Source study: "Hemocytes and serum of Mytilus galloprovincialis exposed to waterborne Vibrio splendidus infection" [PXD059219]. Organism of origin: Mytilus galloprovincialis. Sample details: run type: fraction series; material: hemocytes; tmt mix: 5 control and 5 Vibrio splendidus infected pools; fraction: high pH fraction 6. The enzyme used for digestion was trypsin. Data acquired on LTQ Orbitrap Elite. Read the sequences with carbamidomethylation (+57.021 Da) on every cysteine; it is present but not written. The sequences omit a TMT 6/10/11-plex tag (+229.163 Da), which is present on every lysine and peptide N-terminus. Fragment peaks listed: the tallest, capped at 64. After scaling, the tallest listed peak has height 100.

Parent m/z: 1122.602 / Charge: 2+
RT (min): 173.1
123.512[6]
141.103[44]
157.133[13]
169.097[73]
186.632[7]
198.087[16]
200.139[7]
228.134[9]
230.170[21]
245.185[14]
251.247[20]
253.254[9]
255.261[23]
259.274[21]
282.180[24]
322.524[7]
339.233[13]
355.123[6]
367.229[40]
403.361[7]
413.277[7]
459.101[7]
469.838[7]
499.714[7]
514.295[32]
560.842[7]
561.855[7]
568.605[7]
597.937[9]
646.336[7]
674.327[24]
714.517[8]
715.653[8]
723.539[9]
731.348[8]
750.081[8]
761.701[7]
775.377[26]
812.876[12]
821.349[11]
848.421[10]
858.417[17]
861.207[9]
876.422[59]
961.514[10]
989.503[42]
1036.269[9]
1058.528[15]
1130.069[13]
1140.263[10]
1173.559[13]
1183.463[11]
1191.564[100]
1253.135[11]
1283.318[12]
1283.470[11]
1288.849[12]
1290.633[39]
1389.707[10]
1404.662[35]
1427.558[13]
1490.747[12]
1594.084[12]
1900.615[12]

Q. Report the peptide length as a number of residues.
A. Residue count: 18.

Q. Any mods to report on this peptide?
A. No, nothing to report.

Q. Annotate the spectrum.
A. y2 +LL at 245.19; y4 +PA at 413.28; b1 +H at 367.23; b2 +F at 514.30; b3 +C at 674.33; b4 +T at 775.38; b5 +T at 876.42; b6 +L at 989.50; b8 +SD at 1191.56; b9 +V at 1290.63; b5-H2O at 858.42; b7-H2O at 1058.53; b8-H2O at 1173.56; a1 at 339.23; a3 at 646.34; a5 at 848.42; a6 at 961.51; internal PA-CO at 141.10; internal PA at 169.10; internal NL-CO at 200.14; internal NL at 228.13; internal PAL at 282.18; intact tag at 230.17

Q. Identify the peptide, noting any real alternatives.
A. HFCTTLSDVNLNTVPALL
Reliability: very strong

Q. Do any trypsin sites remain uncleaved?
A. Count: 0.